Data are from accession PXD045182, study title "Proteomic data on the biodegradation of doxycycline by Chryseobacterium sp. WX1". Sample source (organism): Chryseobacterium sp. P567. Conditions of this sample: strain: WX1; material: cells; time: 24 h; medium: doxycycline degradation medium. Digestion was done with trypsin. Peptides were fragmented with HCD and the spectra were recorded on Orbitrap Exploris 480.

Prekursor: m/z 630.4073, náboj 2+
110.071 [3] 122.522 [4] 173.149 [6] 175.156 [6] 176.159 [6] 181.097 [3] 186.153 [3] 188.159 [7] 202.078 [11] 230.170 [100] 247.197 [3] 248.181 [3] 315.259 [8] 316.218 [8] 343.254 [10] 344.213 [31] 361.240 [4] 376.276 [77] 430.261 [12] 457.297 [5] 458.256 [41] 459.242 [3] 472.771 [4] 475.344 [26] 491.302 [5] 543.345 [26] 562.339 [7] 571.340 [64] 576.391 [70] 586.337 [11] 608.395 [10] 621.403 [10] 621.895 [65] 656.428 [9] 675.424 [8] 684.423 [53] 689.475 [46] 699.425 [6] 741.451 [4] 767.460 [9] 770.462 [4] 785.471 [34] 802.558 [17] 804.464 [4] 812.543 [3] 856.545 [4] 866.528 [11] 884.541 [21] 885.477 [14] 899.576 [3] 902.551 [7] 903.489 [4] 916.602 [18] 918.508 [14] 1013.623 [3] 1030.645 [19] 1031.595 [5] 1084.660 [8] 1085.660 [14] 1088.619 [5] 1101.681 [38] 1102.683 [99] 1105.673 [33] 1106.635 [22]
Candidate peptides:
* [TMT6plex]-NNLITVK[TMT6plex] | 0.99
Monoisotopic mass: 1258.8015 Da | Error: -1.1 ppm | Matched intensity: 63% | Order not fixed by the main ion series: none
Fragment annotation:
230.170,tag ion
316.218,a1
344.213,b1
376.276,y1
430.261,a2
458.256,b2
475.344,y2
543.345,a3
571.340,b3
576.391,y3
621.403,precursor-H2O++
621.895,precursor-NH3++
656.428,a4
684.423,b4
689.475,y4
767.460,b5-H2O
785.471,b5
802.558,y5
856.545,a6
866.528,b6-H2O
884.541,b6
899.576,y6-NH3
916.602,y6